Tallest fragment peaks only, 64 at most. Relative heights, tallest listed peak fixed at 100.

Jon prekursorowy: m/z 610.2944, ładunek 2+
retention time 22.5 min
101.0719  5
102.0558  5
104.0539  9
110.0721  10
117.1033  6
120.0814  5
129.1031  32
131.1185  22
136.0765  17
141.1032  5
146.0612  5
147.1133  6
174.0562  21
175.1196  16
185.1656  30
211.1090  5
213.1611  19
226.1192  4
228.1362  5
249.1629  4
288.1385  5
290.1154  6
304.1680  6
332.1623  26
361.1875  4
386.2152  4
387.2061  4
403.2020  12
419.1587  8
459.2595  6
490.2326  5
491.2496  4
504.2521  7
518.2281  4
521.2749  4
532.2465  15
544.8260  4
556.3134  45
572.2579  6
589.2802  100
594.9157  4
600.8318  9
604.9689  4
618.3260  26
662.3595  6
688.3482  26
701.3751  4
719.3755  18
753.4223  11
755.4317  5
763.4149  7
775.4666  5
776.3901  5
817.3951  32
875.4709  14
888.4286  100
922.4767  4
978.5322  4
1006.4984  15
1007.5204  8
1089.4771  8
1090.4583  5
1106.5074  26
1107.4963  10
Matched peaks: 175.12 = y1 +R | 361.19 = y3 +GE | 589.28 = y5 +PM | 688.35 = y6 +V | 817.40 = y7 +E | 888.43 = y8 +A | 1106.51 = y9 +W[Dioxidation] | 332.16 = b2 +IW[Dioxidation] | 403.20 = b3 +A | 532.25 = b4 +E | 572.26 = y5-NH3 | 1089.48 = y9-NH3 | 304.17 = a2 | 504.25 = a4 | 290.12 = internal W[Dioxidation]A | 419.16 = internal W[Dioxidation]AE | 518.23 = internal W[Dioxidation]AEV | 102.06 = immonium E | 104.05 = immonium M
Matches: {"IW[Dioxidation]AEVPMGER": "fairly confident, 90%"}
Elemental formula: C53H82N14O17S; Theoretical neutral mass: 1218.5703 Da; Precursor error: +3.2 ppm; Bond coverage: 7 of 9; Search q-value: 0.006; From protein: 4Fe-4S ferredoxin-type, iron-sulphur binding domain protein (DEACI_0458, A0A8S0W6G6); Location: 324-333; Residues the ladder does not order: P6-M7, G8-E9

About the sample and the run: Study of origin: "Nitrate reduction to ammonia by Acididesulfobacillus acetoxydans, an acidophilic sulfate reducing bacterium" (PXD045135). Source organism: Acididesulfobacillus acetoxydans. Sample conditions: strain: DSM 29876; material: cells; medium: anoxic basal medium with glycerol and yeast extract; time: mid-exponential phase; treatment: sulfate as electron acceptor (20 mM sulfate). Peptides were produced with trypsin as the protease. Spectra from Orbitrap Exploris 480, fragmentation method HCD.